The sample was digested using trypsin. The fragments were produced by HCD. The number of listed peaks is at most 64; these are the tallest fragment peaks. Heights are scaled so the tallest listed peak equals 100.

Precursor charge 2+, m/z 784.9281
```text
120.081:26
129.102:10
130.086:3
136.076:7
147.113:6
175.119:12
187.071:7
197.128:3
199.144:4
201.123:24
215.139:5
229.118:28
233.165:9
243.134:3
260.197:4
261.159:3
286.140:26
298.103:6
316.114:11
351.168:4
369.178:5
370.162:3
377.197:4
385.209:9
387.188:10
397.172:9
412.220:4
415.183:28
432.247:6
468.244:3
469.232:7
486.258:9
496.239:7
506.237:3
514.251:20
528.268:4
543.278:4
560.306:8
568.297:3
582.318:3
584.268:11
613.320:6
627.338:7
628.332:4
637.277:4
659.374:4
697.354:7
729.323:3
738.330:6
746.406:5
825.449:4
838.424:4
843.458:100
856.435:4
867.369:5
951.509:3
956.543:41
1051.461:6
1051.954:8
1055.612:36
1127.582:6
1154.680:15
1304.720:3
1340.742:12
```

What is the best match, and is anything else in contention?
- VEGEVVLPSVQGDLK: 99%

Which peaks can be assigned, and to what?
y1 (147.113), y2 (260.197), y4 (432.247), y5 (560.306), y6 (659.374), y7 (746.406), y8 (843.458), y9 (956.543), y10 (1055.612), y11 (1154.680), y13 (1340.742), b2 (229.118), b3 (286.140), b4 (415.183), b5 (514.251), b6 (613.320), y1-18 (129.102), y1-17 (130.086), y5-17 (543.278), y8-18 (825.449), b4-18 (397.172), b5-18 (496.239), a2 (201.123), a4 (387.188), a5 (486.258), internal EG (187.071), internal VV (199.144), internal EGE-18 (298.103), internal EGE (316.114), internal GEVV (385.209), internal PSVQ (412.220), internal PSVQGD (584.268)